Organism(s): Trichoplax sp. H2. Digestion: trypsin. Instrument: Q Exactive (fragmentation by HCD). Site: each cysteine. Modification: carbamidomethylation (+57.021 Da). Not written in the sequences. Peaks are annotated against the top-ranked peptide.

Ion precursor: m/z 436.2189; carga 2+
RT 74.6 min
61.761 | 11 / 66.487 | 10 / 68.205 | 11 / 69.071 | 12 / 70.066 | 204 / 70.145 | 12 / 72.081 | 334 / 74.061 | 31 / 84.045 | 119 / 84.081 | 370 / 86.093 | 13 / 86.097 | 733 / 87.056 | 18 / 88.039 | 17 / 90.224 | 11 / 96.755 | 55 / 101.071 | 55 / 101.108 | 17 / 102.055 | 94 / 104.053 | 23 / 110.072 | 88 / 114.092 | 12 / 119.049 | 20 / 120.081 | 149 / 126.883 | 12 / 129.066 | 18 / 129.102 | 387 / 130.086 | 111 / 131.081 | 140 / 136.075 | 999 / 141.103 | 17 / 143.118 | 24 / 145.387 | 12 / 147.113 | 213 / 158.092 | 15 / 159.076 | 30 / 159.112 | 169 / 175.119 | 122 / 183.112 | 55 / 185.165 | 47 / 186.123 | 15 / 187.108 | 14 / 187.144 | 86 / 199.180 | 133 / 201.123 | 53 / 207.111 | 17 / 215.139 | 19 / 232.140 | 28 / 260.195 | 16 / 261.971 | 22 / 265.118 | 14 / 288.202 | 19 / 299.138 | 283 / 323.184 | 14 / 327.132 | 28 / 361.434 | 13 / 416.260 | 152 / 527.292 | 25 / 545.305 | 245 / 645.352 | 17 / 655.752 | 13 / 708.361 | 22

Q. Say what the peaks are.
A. E-H2O immonium 84.045; L/I immonium 86.097; E immonium 102.055; Y immonium 136.075; y1-NH3 158.092; y1 175.119; y2 232.140; a2 299.138; b2 327.132; y4 416.260; y5-H2O 527.292; y5 545.305; y6 708.361

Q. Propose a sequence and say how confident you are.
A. YYEALGR - good, 95%

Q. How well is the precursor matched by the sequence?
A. That is an error of -0.4 ppm, since the calculated m/z is 436.2191.